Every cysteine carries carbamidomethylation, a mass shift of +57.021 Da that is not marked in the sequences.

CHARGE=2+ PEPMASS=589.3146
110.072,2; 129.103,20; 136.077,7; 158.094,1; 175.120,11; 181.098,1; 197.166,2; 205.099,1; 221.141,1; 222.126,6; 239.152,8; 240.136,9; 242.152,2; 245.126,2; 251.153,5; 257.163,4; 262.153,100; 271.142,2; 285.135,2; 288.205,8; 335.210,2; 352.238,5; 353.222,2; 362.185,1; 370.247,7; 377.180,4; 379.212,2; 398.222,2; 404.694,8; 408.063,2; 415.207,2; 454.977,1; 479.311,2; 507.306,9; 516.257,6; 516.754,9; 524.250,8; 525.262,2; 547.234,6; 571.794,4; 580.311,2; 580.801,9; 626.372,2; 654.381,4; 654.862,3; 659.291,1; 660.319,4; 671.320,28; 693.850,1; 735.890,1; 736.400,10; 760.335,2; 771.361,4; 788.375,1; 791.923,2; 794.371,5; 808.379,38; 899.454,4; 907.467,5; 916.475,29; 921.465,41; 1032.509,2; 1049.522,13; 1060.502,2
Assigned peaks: immonium H 110.072; y1-NH3 158.094; y1 175.120; b2-H2O 239.152; b2-NH3 240.136; internal-QL 242.152; y2-NH3 245.126; internal-LH 251.153; b2 257.163; y2 262.153; internal-HF 285.135; b3-H2O 352.238; b3-NH3 353.222; b3 370.247; y3 377.180; internal-QLH 379.212; internal-LHF 398.222; y6²⁺ 404.694; a4 479.311; b4 507.306; y8-H2O²⁺ 516.257; y8-NH3²⁺ 516.754; y4 524.250; y8²⁺ 525.262; internal-HFFD 547.234; parent-H2O²⁺ 580.311; parent-NH3²⁺ 580.801; b5 654.381; y5 671.320; y6 808.379; b7-NH3 899.454; b7 916.475; y7 921.465; y8 1049.522
ID: KQLHFFDSR (0.99)
Modifications: none; Calculated mass: 1176.6040 Da; Precursor mass error: +9.0 ppm; Cleavages seen: 8 of 8; From protein: Solute carrier organic anion transporter family member 6A1 (SLCO6A1, Q86UG4); Location: 351-359; Organism: Homo sapiens; Neutral mass: 1176.615 Da; Residues the ladder does not order: none

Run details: The sample was taken from Homo sapiens. Proteolytic enzyme: trypsin. Peptide fragmentation: HCD.